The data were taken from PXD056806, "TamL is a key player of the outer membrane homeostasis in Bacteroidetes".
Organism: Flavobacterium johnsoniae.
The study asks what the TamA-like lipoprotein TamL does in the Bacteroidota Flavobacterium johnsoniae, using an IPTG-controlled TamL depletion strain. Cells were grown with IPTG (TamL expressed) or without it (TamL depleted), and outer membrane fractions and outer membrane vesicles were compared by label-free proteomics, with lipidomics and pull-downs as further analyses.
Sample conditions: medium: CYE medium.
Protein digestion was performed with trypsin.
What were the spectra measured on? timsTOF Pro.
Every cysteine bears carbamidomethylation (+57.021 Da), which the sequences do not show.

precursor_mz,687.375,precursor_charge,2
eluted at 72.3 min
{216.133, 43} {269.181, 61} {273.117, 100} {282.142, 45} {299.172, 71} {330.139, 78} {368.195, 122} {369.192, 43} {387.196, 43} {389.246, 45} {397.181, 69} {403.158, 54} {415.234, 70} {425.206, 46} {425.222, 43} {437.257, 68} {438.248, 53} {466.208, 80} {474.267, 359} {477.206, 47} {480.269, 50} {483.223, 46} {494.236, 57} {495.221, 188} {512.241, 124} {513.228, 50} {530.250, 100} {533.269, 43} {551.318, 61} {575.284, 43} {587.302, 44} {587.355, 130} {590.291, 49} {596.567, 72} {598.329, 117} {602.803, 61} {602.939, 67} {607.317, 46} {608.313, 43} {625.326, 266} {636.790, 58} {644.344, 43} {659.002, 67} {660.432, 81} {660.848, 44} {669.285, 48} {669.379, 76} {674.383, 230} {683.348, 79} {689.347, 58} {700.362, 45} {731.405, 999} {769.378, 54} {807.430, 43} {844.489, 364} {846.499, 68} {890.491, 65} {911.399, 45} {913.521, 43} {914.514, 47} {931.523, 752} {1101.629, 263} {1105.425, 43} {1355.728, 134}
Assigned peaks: 474.27 [y4] | 587.36 [y5] | 674.38 [y6] | 731.41 [y7] | 844.49 [y8] | 931.52 [y9] | 1101.63 [y11] | 551.32 [y11^2+] | 273.12 [b3] | 330.14 [b4] | 530.25 [b6] | 700.36 [b8] | 913.52 [y9-H2O] | 425.22 [b5-H2O] | 512.24 [b6-H2O] | 513.23 [b6-NH3] | 625.33 [b7-H2O] | 769.38 [b9-H2O] | 299.17 [internal-QGL]
Candidates, best first:
1. GSQGLSIGSLPTTR	confident, 99%
Share of listed intensity explained: 59%
Backbone bonds with an ion: 8 of 13
Cleavage: one end was not made by the enzyme
Order not shown by the fragments: G1-Q3, P11-R14